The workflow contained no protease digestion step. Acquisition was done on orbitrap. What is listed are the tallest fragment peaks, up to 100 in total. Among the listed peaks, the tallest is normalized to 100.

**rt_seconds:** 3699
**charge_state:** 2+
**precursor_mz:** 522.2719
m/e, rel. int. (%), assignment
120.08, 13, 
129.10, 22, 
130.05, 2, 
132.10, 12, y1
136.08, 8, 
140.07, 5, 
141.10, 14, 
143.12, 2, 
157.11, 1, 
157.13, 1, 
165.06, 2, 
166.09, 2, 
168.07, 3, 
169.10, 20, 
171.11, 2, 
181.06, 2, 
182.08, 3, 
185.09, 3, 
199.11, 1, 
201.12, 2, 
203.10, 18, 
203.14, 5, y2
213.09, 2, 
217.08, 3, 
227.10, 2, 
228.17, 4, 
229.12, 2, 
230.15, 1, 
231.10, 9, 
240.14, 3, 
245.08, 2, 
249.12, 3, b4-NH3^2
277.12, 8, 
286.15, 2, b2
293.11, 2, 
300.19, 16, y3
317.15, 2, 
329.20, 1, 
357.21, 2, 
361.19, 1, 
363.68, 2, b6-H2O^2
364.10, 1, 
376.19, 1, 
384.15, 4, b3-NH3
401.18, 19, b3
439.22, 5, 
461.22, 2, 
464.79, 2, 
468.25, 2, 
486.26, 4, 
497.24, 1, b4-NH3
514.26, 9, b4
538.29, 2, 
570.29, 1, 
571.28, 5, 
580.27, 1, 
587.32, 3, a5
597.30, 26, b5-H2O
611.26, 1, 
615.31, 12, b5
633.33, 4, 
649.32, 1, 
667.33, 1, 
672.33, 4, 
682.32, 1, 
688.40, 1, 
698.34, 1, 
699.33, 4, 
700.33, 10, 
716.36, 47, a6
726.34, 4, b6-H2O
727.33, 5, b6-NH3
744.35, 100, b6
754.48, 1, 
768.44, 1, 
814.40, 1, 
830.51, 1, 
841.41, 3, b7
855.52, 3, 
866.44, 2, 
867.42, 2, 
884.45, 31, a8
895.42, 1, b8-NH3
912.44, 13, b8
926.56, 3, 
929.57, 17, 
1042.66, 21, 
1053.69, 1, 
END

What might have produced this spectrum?
REDITEPAI, probability 0.99

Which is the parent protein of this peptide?
Catenin beta-1 (CTNNB1, P35222), residues 457 to 465.

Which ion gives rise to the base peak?
The annotation at m/z 744.35 is b6, which stands for the first 6 residues (REDITE), charge 1+.